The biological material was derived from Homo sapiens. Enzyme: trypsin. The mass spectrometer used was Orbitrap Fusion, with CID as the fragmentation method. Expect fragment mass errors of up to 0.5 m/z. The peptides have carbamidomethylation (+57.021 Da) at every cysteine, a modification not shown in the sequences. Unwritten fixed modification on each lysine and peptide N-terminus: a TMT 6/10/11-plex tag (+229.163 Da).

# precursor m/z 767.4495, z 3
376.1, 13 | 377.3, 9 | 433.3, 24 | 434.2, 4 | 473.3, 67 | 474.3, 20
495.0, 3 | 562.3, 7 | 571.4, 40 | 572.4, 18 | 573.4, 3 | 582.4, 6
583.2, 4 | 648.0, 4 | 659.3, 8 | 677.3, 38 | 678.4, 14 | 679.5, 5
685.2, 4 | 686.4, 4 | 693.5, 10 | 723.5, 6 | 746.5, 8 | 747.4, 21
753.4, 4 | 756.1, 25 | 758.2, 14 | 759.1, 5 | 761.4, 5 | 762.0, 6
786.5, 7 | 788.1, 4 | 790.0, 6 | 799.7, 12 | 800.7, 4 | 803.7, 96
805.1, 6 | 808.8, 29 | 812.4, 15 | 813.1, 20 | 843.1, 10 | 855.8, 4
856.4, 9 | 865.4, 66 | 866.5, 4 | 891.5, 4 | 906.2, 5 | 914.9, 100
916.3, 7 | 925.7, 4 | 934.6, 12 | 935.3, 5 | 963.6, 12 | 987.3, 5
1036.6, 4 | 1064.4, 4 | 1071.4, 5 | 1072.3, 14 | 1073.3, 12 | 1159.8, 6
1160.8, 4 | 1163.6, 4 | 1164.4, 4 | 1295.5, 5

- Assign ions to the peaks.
  376.1 [y1+]; 473.3 [y2+]; 474.3 [y2+ isotope]; 571.4 [b3+ or b8++]; 693.5 [b10++ or y10-H2O++]; 723.5 [b5-H2O+]; 758.2 [b11++]; 786.5 [y5+]; 799.7 [b12-H2O++]; 808.8 [b12++]; 865.4 [y13++ or b13++]; 914.9 [b14++]; 1159.8 [y8+]; 1160.8 [y8+ isotope]

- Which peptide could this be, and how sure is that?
  VLEGLREDMLETLVPK
ID confidence: 99%

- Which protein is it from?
  G-patch domain and KOW motifs-containing protein (GPKOW, Q92917), residues 401 to 416.

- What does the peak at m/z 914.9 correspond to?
  The peak at m/z 914.9 is assigned to b14++, which represents the first 14 residues (VLEGLREDMLETLV), charge 2+.

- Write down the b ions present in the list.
  b11, b12 and b14.

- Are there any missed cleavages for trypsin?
  No cut occurred after R6, so the count is 1.